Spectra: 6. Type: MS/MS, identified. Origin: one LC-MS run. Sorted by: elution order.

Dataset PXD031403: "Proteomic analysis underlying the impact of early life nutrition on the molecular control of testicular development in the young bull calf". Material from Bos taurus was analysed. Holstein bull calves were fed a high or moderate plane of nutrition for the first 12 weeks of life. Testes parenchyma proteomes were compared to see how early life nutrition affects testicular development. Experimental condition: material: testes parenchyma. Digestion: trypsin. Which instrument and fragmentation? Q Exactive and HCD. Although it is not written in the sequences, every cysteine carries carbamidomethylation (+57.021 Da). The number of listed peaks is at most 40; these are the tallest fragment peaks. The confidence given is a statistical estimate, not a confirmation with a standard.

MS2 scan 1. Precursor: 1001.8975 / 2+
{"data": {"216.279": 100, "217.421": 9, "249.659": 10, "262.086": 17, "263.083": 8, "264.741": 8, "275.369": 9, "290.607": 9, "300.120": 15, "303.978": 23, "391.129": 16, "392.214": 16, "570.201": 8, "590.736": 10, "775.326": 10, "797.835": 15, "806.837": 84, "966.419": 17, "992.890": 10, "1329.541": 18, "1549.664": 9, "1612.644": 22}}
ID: TCEPGESM[+15.9949]ETESQETGSK
Probability correct: 0.90
Not ruled out: nothing close
What each peak is: 262.09 -> b2, 391.13 -> b3, 392.21 -> y4, 797.84 -> y15-H2O++, 806.84 -> y15++, 992.89 -> precursor-H2O++, 1329.54 -> y12, 1612.64 -> y15

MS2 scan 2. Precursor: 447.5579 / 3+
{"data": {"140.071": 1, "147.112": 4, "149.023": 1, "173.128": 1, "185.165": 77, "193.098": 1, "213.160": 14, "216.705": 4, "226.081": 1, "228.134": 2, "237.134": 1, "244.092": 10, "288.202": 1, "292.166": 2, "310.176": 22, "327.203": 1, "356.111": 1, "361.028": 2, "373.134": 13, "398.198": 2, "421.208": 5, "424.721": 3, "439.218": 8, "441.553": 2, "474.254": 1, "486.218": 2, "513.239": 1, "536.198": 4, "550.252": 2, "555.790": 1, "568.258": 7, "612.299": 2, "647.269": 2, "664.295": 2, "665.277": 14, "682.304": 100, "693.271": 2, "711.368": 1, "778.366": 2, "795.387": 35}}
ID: ETYVHVVHNDK
Probability correct: 0.90
Not ruled out: nothing close
What each peak is: 147.11 -> y1, 424.72 -> y7++, 441.55 -> precursor-H2O+++, 474.25 -> y8++, 513.24 -> y4, 555.79 -> y9++, 612.30 -> y5, 711.37 -> y6
Apparently also in the isolation window: VINEEYK/2 at m/z 447.73, with 213.16 -> b2, 310.18 -> y2, 327.20 -> b3, 439.22 -> y3, 568.26 -> y4, 682.30 -> y5, 795.39 -> y6

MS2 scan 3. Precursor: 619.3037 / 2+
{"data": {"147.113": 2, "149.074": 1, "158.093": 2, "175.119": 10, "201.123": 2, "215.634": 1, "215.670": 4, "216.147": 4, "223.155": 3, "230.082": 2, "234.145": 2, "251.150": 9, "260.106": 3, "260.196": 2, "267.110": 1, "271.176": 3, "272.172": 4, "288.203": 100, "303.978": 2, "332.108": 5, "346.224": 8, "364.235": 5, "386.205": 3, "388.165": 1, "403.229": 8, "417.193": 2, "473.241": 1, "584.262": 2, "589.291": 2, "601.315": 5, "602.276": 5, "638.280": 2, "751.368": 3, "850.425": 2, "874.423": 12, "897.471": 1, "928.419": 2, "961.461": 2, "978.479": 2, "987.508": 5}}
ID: MQQVLEQM[+15.9949]SK
Probability correct: 0.90
Not ruled out: nothing close
What each peak is: 147.11 -> y1, 234.15 -> y2, 260.11 -> b2, 388.17 -> b3, 638.28 -> y5, 751.37 -> y6, 850.43 -> y7, 961.46 -> y8-NH3

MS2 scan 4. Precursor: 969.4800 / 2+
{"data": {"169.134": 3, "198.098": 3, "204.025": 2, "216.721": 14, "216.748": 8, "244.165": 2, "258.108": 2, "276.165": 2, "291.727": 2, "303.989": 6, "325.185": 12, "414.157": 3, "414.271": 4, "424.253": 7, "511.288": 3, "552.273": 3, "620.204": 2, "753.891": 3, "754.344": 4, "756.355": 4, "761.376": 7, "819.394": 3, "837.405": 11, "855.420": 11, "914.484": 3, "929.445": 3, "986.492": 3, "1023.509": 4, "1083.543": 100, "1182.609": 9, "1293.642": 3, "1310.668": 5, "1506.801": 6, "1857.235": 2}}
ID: EGASSPVQVPGPAPASTETR
Probability correct: 0.90
Not ruled out: nothing close
What each peak is: 258.11 -> b3, 276.17 -> y2, 325.19 -> int(PVQ), 414.16 -> b5-H2O, 424.25 -> int(PVQV), 753.89 -> y15++, 756.36 -> b8, 761.38 -> y7, 837.41 -> b9-H2O, 855.42 -> b9, 986.49 -> y10, 1083.54 -> y11, 1182.61 -> y12, 1293.64 -> y13-NH3, 1310.67 -> y13, 1506.80 -> y15

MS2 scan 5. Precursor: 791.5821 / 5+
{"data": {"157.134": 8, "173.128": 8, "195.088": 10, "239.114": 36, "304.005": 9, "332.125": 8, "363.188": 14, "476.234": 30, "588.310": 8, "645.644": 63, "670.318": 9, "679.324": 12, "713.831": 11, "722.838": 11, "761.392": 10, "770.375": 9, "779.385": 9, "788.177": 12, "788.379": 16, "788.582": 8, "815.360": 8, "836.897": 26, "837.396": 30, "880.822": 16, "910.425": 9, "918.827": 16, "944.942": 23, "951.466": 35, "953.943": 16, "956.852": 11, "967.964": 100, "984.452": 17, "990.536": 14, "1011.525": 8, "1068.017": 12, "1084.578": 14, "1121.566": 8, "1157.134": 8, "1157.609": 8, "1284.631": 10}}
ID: THSDSKPYGPTSVSLDFSLPGMEHVYGIPEHADNLR
Probability correct: 0.90
Not ruled out: nothing close
What each peak is: 239.11 -> b2, 363.19 -> y6++, 476.23 -> y8++, 588.31 -> y5, 645.64 -> y17+++, 670.32 -> b13-H2O++, 679.32 -> b13++, 713.83 -> b14-H2O++, 722.84 -> b14++, 770.38 -> b15-H2O++, 779.39 -> b15++, 788.18 -> precursor-NH3^5, 788.38 -> precursor-NH3^5 isotope, 788.58 -> precursor-NH3^5 2nd isotope, 836.90 -> b16++, 837.40 -> y22+++, 910.43 -> b17++, 944.94 -> b18-H2O++, 951.47 -> y8, 953.94 -> b18++, 967.96 -> y17++, 1068.02 -> y19++, 1121.57 -> y10, 1284.63 -> y11

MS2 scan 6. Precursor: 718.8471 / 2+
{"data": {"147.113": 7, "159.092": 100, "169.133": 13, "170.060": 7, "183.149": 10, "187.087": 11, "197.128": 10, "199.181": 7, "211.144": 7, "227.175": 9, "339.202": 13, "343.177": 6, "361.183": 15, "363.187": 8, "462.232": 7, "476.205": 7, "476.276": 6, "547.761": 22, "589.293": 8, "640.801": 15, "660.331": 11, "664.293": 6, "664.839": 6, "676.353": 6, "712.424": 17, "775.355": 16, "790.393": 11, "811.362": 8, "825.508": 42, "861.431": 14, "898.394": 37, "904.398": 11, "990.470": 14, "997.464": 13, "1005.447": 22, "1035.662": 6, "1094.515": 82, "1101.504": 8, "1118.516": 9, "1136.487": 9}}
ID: GVWPVSFSDWEK
Probability correct: 0.99
Not ruled out: nothing close
What each peak is: 147.11 -> y1, 159.09 -> imm. W, 169.13 -> int(PV-CO), 197.13 -> int(PV), 343.18 -> b3, 462.23 -> y3, 547.76 -> y9++, 640.80 -> y10++, 664.29 -> y5, 811.36 -> y6, 898.39 -> y7, 997.46 -> y8, 1094.52 -> y9
Apparently also in the isolation window: ILLQGTPVAQMTEDAIDGER/3 at m/z 719.70, with 227.18 -> b2, 361.18 -> y3, 589.29 -> y5, 660.33 -> y6, 775.36 -> y7, 904.40 -> y8, 1005.45 -> y9, 1136.49 -> y10